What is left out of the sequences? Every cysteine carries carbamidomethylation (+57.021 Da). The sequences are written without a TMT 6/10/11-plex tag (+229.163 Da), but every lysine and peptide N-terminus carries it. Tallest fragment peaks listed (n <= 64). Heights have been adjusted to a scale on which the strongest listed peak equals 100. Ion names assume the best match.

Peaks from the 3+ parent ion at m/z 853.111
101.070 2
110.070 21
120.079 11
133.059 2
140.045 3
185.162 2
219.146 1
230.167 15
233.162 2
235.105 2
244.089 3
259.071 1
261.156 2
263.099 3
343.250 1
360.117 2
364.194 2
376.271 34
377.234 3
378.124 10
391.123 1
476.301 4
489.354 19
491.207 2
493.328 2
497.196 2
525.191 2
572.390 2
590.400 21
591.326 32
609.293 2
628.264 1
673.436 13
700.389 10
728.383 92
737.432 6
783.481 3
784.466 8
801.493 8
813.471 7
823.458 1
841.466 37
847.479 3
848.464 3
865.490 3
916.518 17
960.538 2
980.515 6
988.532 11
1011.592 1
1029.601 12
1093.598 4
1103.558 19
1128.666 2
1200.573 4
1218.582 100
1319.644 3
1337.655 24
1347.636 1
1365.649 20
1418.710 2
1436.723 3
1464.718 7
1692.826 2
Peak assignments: b8 1218.582, b4 728.383, b5 841.466, y1 376.271, b3 591.326, a9 1337.655, y3 590.400, immonium H 110.070, b9 1365.649, b7 1103.558, y2 489.354, y6-64 916.518, cleaved tag 230.167, y4-64 673.436, y7-64 1029.601, immonium F 120.079, b6 988.532, int FDD 378.124, a4 700.389, y5-64 801.493, b10 1464.718, a5 813.471, y6 980.515, y4 737.432, b8-18 1200.573, y7 1093.598, b2 476.301, int FD 263.099, b1 377.234, int DQ 244.089, a10 1436.723, y5 865.490, y5-18 847.479, y5-17 848.464, int IFDD 491.207, y8-64 1128.666, y3-18 572.390, a6 960.538, immonium Q 101.070, int IF-28 233.162, int FD-28 235.105, int FDDF 525.191, int IF 261.156, b12 1692.826, b5-18 823.458, b9-18 1347.636, int DQM[Oxidation] 391.123
Call: FVDHIFDDFVIDQM[Oxidation]TLK
Reliability: 99%
Mods: oxidation on M14; Theoretical neutral mass: 2556.3340 Da; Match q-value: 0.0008; Protein match: Dolichyl-diphosphooligosaccharide--protein glycosyltransferase subunit 1 (NEMVEDRAFT_v1g241029, A7RVR9); Position in protein: 350-366; Neutral mass: 2556.311 Da; Stretches of unproven order: none

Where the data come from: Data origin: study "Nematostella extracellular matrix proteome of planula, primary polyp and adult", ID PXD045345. The sample was prepared from Nematostella vectensis. The sample: material: decellularized mesoglea (extracellular matrix). Enzyme: trypsin. The instrument used was Q Exactive.